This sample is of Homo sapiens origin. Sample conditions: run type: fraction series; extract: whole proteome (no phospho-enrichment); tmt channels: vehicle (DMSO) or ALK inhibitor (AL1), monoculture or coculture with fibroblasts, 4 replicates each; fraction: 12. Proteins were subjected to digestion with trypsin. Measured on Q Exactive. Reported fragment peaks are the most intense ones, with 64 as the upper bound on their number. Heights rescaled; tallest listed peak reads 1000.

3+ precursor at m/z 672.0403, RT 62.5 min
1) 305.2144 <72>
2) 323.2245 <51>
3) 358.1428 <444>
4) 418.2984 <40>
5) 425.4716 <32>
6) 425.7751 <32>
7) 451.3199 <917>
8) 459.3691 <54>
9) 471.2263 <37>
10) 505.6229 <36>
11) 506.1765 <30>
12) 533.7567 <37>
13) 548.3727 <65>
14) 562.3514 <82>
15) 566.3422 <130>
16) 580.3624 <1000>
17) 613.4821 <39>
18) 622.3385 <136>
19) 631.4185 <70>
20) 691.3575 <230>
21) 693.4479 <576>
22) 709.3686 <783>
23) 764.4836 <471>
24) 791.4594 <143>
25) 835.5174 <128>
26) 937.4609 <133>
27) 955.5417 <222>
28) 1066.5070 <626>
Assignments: {"whole tag": 305.2144, "internal-PME": 358.1428, "y1": 451.3199, "internal-PMEL": 471.2263, "y2-18": 562.3514, "y2": 580.3624, "b3": 622.3385, "b4-18": 691.3575, "y3": 693.4479, "b4": 709.3686, "y4": 764.4836, "y5": 835.5174, "b6": 937.4609, "b7": 1066.5070}
Best match: (tmtpro)-DTTSPMELAALEK(tmtpro), 99%
Mods: a TMTpro tag on the N-terminus and a TMTpro tag on K13
Elemental formula: C75[13C]14H150N16[15N]4O29S
Monoisotopic mass: 2013.0949 Da
Mass error: +2.0 ppm
Bond coverage: 9 of 12
Organism: Homo sapiens
Order not fixed by the main ion series: D1-T3, P5-M6